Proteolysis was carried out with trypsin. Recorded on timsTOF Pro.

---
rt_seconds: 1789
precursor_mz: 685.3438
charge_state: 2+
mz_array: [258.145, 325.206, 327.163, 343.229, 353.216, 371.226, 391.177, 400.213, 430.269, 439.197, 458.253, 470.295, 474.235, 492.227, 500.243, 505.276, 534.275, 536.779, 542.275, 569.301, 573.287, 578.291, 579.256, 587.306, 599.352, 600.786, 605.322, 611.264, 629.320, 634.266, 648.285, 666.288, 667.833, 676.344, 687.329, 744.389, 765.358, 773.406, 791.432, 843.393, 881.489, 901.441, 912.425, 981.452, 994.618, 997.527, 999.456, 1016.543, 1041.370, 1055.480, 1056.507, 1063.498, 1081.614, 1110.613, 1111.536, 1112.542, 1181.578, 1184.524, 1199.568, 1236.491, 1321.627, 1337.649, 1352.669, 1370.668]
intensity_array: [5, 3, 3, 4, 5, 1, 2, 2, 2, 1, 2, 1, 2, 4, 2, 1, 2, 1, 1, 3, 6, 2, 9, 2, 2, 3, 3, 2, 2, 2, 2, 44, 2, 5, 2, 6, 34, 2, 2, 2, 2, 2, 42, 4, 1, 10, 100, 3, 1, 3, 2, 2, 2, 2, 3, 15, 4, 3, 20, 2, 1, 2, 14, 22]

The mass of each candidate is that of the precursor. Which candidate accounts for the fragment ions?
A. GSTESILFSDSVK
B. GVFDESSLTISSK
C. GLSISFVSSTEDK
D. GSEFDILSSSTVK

C, peptide GLSISFVSSTEDK. Count the b and y ions that match: 0 for A, 0 for B, 14 for C and 0 for D.

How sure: almost certain, 99%
Peak annotations:
| m/z | ion |
|---|---|
| 258.15 | b3 |
| 343.23 | a4 |
| 353.22 | b4-H2O |
| 371.23 | b4 |
| 391.18 | y3 |
| 458.25 | b5 |
| 492.23 | y4 |
| 579.26 | y5 |
| 587.31 | b6-H2O |
| 605.32 | b6 |
| 648.29 | y6-H2O |
| 666.29 | y6 |
| 676.34 | precursor-H2O++ |
| 765.36 | y7 |
| 773.41 | b8-H2O |
| 791.43 | b8 |
| 912.43 | y8 |
| 981.45 | y9-H2O |
| 999.46 | y9 |
| 1112.54 | y10 |
| 1181.58 | y11-H2O |
| 1199.57 | y11 |